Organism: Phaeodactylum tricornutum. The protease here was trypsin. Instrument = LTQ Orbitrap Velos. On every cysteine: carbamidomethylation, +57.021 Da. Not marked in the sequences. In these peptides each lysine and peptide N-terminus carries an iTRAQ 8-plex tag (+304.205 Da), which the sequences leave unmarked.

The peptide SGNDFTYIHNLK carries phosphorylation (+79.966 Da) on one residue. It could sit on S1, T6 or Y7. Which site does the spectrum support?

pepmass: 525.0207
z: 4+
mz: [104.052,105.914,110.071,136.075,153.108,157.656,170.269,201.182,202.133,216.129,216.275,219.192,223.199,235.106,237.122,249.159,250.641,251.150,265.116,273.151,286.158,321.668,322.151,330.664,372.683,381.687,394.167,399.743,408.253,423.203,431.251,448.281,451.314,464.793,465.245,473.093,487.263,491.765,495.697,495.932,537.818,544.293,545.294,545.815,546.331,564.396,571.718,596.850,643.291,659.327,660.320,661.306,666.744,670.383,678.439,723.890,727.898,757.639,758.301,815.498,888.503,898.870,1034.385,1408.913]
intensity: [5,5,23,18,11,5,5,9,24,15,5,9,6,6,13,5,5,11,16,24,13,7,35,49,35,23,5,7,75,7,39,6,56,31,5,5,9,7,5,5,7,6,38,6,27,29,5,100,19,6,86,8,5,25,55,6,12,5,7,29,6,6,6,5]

What is seen for y7(2+) at 596.850, y8(2+) at 670.383 and y9(2+) at 727.898 fits S1 and does not fit T6. It is S1, and not Y7, that fits y6(2+) at 546.331, y7(2+) at 596.850 and y8(2+) at 670.383. Modification site S1, peptide S[Phospho]GNDFTYIHNLK.

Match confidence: 99%
Explained peaks: 451.314 (y1), 564.396 (y2), 678.439 (y3), 815.498 (y4), 408.253 (y4(2+)), 464.793 (y5(2+)), 546.331 (y6(2+)), 596.850 (y7(2+)), 670.383 (y8(2+)), 727.898 (y9(2+)), 758.301 (b4), 399.743 (y4-NH3(2+)), 537.818 (y6-NH3(2+)), 431.251 (b2-H3PO4), 545.294 (b3-H3PO4), 660.320 (b4-H3PO4), 237.122 (int. TY-CO), 251.150 (int. IH), 265.116 (int. TY), 110.071 (imm(H)), 136.075 (imm(Y))